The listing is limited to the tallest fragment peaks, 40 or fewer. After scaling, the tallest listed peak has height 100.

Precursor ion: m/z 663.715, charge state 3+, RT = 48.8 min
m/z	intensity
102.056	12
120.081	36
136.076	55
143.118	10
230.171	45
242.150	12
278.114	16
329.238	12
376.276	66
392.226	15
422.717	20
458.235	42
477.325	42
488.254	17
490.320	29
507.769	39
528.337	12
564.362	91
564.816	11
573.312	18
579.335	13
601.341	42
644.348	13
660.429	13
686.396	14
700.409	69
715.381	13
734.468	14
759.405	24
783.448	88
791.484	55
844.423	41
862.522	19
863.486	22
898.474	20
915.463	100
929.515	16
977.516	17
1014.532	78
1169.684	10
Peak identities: y1+ +K(+229.16) (376.276); y2+ +T (477.325); y3+ +S (564.362); y5+ +AV (734.468); y6+ +G (791.484); y7+ +A (862.522); b4+ (644.348); b5+ +A (715.381); b6+ +E (844.423); b7+ +A (915.463); b8+ +V (1014.532); int(LAG) (242.150); Imm-E (102.056); cleaved tag (230.171)
First choice: (+229.16)-LGEDAEAVLAGAVSTK(+229.16) (prob. 99%)
Theoretical neutral mass: 1988.1196 Da | Protein's organism: Rattus norvegicus | Neutral mass: 1988.123 Da | Stretches of unproven order: L1-D4, A12-V13

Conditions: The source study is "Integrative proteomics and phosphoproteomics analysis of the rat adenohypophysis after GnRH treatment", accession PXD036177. Biological source: Rattus norvegicus. Experimental condition: material: adenohypophysis; multiplexed conditions: negative control and GnRH (gonadorelin) treated. Proteolytic enzyme: trypsin. The mass spectrometer used was Q Exactive HF, with HCD as the fragmentation method.